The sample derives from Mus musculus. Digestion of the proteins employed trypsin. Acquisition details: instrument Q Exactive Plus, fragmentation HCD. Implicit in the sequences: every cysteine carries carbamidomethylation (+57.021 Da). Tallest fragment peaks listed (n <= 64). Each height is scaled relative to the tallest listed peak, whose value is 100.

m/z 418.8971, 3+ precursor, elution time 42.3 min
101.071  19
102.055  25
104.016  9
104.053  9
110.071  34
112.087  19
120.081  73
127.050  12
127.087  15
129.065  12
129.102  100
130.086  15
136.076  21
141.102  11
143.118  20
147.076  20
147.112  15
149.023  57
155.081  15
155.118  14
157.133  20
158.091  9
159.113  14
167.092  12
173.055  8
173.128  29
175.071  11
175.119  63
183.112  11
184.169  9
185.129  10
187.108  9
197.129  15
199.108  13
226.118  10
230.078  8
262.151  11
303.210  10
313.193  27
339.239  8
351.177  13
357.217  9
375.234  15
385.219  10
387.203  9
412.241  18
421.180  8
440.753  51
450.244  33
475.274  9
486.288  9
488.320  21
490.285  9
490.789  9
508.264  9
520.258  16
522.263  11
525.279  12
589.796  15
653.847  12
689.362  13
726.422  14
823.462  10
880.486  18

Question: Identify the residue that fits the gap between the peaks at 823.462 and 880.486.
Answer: A residue mass of 57.021, that of glycine (G), matches the observed gap of 57.024.

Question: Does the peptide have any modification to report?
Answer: No, there is none to report.

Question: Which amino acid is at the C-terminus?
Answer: That is arginine (R).

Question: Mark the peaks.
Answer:
y1+ 175.119
y8++ 440.753
Imm-H 110.071
y5++ 313.193
y4+ 488.320
a2+ 147.076
Imm-R-NH3 112.087
y8+ 880.486
y7++ 412.241
y3+ 375.234
y6+ 726.422
b2+ 175.071
y2+ 262.151
y7+ 823.462
y9++ iso1 490.789
y1-NH3+ 158.091
y9++ 490.285

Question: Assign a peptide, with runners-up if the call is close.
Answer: SSTVGPTHLLSR - high

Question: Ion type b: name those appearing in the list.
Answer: b2.

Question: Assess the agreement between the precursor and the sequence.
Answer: The m/z should be 418.8982 in theory, so the error is -2.6 ppm.